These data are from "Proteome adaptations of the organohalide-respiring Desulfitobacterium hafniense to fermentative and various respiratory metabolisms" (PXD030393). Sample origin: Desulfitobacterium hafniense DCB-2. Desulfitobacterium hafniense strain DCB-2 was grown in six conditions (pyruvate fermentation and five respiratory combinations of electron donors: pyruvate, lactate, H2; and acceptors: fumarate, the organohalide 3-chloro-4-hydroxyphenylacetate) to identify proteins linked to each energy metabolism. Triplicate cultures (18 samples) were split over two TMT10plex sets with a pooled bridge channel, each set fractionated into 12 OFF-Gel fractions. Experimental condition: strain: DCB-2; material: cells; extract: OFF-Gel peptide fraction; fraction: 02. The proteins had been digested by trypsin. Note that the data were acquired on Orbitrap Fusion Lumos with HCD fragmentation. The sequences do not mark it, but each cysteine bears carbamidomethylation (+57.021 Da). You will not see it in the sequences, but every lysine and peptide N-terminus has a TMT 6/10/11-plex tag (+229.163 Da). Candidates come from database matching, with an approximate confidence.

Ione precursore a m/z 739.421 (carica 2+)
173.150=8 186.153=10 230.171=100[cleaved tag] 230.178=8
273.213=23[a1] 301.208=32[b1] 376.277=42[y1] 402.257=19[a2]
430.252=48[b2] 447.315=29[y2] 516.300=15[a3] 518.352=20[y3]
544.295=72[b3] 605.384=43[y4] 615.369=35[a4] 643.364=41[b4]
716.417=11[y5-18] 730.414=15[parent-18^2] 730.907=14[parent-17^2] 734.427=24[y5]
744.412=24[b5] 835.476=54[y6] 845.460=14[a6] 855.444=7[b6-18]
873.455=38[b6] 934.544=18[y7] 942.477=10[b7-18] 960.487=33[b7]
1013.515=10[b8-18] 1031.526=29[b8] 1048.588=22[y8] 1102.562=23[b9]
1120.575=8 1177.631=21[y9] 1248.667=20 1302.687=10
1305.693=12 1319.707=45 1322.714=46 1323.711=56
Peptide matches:
1. AENVTESAAK (confident)
Monoisotopic mass: 1476.8190 Da; Matched intensity: 80%; Cleavages seen: 9 of 9; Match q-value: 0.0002; Protein: Tail fiber protein (Dhaf_4815, B8FZ58); Organism: Desulfitobacterium hafniense; Measured neutral mass: 1476.827 Da; Residues the ladder does not order: none